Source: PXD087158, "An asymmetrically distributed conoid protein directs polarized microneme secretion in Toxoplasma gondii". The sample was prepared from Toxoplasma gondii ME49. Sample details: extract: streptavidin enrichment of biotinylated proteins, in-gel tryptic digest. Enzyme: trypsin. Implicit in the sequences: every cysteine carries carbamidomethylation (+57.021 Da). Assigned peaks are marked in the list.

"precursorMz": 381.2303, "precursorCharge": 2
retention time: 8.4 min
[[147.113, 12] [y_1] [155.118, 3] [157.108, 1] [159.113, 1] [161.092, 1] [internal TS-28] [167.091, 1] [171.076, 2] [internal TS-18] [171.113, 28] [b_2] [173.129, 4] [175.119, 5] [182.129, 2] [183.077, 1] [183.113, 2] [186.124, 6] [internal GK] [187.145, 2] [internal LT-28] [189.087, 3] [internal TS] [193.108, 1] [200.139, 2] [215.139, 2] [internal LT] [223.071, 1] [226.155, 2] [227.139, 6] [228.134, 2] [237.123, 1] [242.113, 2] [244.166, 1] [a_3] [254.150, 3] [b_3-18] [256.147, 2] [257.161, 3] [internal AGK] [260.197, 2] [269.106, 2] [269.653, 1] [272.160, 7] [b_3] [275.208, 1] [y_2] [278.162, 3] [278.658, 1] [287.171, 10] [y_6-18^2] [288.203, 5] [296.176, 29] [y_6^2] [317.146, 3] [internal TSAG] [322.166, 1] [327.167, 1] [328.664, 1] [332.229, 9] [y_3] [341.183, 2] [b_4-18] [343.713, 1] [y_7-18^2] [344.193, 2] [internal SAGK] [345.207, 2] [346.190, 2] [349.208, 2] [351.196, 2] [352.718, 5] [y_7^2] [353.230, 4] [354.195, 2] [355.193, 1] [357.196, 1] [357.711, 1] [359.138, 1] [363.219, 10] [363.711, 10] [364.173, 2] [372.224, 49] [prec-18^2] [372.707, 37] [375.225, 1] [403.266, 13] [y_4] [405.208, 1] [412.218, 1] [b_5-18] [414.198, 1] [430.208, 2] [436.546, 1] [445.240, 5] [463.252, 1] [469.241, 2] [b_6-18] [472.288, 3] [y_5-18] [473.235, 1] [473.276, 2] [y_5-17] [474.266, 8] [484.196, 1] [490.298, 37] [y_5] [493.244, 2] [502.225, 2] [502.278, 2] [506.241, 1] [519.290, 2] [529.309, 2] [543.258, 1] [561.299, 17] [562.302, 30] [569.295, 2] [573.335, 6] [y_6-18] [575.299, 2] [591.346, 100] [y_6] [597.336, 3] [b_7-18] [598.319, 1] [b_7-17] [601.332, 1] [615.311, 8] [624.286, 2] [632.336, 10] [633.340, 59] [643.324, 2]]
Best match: GLTSAGKK, probability 99%
Modifications: none
Theoretical neutral mass: 760.4443 Da
Bonds covered: 7 of 7
Observed mass: 760.446 Da